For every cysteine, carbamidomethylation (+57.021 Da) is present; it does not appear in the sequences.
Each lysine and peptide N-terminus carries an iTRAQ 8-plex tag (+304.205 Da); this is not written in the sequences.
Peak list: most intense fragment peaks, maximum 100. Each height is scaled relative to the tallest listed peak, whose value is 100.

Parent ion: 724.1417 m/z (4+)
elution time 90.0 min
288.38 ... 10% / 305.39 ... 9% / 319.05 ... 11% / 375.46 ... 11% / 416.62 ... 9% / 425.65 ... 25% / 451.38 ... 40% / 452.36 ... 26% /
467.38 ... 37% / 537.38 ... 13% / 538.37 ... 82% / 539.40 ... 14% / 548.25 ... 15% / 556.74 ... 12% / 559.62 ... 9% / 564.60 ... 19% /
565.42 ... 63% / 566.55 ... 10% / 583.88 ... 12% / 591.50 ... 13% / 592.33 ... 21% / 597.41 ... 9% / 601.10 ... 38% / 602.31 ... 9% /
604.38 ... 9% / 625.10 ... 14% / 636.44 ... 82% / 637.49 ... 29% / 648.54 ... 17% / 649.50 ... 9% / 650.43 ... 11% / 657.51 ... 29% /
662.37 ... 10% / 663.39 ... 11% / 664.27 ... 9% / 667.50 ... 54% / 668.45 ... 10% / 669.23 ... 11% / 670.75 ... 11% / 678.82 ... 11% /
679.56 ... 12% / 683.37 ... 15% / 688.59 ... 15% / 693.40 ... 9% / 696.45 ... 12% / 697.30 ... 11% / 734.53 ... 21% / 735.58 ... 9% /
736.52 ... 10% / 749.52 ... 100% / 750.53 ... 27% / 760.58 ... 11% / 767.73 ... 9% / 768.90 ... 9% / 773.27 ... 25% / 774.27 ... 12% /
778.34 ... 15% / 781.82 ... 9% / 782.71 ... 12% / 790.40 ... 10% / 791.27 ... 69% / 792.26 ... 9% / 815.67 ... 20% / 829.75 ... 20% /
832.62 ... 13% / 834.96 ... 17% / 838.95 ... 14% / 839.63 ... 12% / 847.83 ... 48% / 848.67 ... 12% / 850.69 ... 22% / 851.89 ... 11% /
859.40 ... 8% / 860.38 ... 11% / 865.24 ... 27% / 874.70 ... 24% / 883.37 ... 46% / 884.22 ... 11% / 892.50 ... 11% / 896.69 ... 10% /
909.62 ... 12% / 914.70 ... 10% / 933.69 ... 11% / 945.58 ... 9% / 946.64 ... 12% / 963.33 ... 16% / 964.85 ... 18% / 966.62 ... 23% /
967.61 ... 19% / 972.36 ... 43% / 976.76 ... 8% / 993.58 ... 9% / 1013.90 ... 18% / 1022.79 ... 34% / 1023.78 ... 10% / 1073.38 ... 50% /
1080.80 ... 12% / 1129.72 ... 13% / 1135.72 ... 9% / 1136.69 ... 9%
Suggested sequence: FLAITTDCLQILAYGNQESK (0.65) or FLAITTDCLQLLAYGNQESK (0.35)
I/L variants: identical fragment masses.
Observed mass: 2892.538 Da
Assignments (first sequence):
y1	451.38
a2	537.38
y2	538.37
y2 M+1	539.40
b2	565.42
b2 M+1	566.55
y8(2+)	601.10
b3	636.44
b3 M+1	637.49
y3-NH3	650.43
y3	667.50
y3 M+1	668.45
b10(2+)	734.53
b4	749.52
b4 M+1	750.53
b11(2+)	791.27
b5-H2O	832.62
b12(2+)	847.83
b5	850.69
b13(2+)	883.37
y5-NH3	892.50
y5	909.62
y13(2+)	914.70
y6	966.62
y14(2+)	972.36
y15(2+)	1022.79
y16(2+)	1073.38
y7 or y17(2+)	1129.72

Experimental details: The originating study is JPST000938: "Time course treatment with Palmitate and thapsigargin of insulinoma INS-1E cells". Species of origin: Rattus rattus. Sample conditions: material: INS-1E insulinoma cells; strain: INS-1E. The enzyme used for digestion was trypsin. The measurements used LTQ Orbitrap Velos as the mass spectrometer and CID for fragmentation. The fragment scans are low resolution (about ±0.5 m/z).